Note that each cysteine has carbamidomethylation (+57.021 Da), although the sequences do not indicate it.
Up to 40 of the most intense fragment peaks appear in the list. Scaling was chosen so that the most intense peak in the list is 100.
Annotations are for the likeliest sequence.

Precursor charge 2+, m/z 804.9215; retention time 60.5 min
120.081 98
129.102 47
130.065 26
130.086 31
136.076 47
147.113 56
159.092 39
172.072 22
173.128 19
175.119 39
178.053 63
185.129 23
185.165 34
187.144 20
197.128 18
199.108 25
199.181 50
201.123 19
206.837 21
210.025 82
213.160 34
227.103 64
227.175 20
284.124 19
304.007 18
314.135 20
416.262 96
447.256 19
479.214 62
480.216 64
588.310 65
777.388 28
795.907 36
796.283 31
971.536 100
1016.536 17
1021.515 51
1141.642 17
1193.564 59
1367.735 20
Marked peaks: -
Plausible peptides: no peptide assigned

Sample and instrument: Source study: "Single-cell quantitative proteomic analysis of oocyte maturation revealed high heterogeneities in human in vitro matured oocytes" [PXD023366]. Taxon: Homo sapiens. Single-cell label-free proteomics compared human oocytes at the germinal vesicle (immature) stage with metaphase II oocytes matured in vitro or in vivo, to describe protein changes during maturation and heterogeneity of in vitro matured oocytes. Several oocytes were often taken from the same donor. Sample details: material: oocyte (single cell); time: germinal vesicle stage; treatment: none (immature). Enzymatic digestion was performed using trypsin. Acquisition: HCD on Q Exactive HF.